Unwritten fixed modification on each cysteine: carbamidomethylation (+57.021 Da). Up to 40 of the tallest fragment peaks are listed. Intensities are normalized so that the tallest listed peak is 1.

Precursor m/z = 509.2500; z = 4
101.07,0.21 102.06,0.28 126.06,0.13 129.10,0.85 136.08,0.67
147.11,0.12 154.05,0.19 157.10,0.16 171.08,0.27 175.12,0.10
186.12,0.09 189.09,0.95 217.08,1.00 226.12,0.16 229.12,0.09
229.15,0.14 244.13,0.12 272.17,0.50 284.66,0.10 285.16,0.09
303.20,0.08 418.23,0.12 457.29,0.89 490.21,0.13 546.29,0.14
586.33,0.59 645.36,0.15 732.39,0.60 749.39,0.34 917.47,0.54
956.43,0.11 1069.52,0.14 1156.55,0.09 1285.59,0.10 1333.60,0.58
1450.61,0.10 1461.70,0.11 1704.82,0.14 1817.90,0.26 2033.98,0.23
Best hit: SEIDKKPDAGDEYEGKPR
Match confidence: 99%
Precursor error: +0.4 ppm
Explained intensity: 64%
Source protein: Suppressor of mec-8 and unc-52 protein homolog 2-like (LOC107814039, A0A1S4C199)
Measured neutral mass: 2032.971 Da
Peaks accounted for: 102.06 is imm(E), 136.08 is imm(Y), 175.12 is y_1+, 186.12 is internal GK, 189.09 is a_2+, 217.08 is b_2+, 229.12 is internal ID, 229.15 is y_4++, 244.13 is internal DK, 272.17 is y_2+, 284.66 is y_5-H2O++, 285.16 is y_5-NH3++, 457.29 is y_4+, 586.33 is y_5+, 749.39 is y_6+, 1156.55 is b_11+, 1285.59 is b_12+, 1333.60 is y_12+, 1461.70 is y_13+, 1704.82 is y_15+, 1817.90 is y_16+, 2033.98 is parent+

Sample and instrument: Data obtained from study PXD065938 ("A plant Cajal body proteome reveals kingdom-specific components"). The specimen is from Nicotiana benthamiana. Sample conditions: material: leaf; extract: streptavidin-enriched biotinylated proteins; treatment: biotin labelling; method: Q Exactive HF, top7; pooled peak list. Digest: trypsin. Fragments with a clear isotope pattern were recalculated as singly charged ions.